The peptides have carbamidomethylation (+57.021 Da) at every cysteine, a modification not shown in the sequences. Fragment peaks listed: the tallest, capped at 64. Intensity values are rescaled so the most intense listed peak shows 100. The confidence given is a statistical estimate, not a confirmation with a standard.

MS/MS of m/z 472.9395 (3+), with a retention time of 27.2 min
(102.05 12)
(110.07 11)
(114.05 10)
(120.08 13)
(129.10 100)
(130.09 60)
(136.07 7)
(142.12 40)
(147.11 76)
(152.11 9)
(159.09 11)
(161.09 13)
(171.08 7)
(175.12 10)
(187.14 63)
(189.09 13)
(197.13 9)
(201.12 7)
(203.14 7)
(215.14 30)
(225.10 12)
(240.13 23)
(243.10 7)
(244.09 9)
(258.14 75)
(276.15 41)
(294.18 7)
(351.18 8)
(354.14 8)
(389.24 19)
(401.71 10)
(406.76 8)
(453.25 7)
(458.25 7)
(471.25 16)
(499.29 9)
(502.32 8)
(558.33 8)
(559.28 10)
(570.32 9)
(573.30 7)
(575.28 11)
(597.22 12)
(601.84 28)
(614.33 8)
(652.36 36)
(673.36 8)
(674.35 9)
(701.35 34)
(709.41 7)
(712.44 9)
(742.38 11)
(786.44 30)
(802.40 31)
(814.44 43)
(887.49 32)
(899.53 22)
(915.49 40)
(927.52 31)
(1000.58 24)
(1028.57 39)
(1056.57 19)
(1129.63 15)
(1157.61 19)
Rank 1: ITSTERVQLLEK 99%
Mods: none; Formula: C61H109N17O21; Mass error: -1.2 ppm; Neutral mass: 1415.797 Da; Order not shown by the fragments: T4-Q8
Ion assignments: imm(E) (102.05), y1-H2O (129.10), y1-NH3 (130.09), y1 (147.11), internal TS-CO (161.09), internal TS-H2O (171.08), a2 (187.14), internal TS (189.09), b2-H2O (197.13), b2 (215.14), y2-H2O (258.14), y2 (276.15), y3 (389.24), b8^2+ (458.25), y8-NH3^2+ (499.29), y4 (502.32), y9^2+ (558.33), y10^2+ (601.84), y11^2+ (652.36), a8 (887.49), b8 (915.49), a9 (1000.58), b9 (1028.57)

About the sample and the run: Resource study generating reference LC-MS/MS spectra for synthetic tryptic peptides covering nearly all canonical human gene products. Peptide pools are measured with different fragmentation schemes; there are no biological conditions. Recorded for this sample: run type: standard. Peptide fragmentation: HCD. Sample: chemically synthesised peptides.